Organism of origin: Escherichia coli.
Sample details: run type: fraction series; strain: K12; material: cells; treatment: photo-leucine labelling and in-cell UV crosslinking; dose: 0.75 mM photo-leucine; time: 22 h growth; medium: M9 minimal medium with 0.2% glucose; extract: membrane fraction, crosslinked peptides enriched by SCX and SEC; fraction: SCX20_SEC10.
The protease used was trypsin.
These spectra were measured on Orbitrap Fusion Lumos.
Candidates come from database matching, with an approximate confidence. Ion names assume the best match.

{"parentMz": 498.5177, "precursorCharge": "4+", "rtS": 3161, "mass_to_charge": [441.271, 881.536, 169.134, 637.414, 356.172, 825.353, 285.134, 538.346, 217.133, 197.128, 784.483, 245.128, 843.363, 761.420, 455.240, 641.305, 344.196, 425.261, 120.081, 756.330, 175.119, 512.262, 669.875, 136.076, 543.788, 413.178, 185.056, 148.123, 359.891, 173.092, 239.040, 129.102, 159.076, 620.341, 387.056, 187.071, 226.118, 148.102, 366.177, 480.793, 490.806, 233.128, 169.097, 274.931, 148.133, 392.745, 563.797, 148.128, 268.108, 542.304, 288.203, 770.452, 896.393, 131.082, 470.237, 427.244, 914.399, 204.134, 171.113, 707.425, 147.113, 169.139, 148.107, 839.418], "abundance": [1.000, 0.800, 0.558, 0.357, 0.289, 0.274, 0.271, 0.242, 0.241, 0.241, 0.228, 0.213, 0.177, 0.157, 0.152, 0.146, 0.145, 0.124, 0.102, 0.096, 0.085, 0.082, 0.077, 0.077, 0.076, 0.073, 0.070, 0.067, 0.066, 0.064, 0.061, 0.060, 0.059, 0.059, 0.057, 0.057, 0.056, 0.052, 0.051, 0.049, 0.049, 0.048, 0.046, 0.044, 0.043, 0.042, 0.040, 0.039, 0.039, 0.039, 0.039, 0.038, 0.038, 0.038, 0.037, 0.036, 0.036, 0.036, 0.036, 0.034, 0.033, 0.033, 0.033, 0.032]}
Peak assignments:
mz,ion
175.119,y1 +R
288.203,y2 +L
425.261,y3 +H
538.346,y4 +I
637.414,y5 +V
784.483,y6 +F
392.745,y6++
881.536,y7 +P
441.271,y7++
490.806,y8++ +V
359.891,y9+++ +P
285.134,b2 +FH
356.172,b3 +A
455.240,b4 +V
512.262,b5 +G
641.305,b6 +E
756.330,b7 +D
843.363,b8 +S
914.399,b9 +A
825.353,b8-H2O
413.178,b8-H2O++
896.393,b9-H2O
427.244,a4
131.082,int SA-CO
159.076,int SA
169.097,int AP
169.134,int PV-CO
171.113,int AV
187.071,int GE
197.128,int PV
217.133,int PF-CO
245.128,int PF
344.196,int VPF
707.425,int PFVIHL
120.081,imm. F
Putative peptide: FHAVGEDSAPVPFVIHLR (0.99)
Modifications: none | Molecular formula: C93H139N25O24 | Theoretical neutral mass: 1990.0425 Da | Precursor mass error: -0.4 ppm | Share of listed intensity explained: 81% | Bonds covered: 16 of 17 | Protein match: Fimbrin-like protein FimI (fimI, P39264) | Protein positions: 64-81 | Species: Escherichia coli | Order not shown by the fragments: F1-H2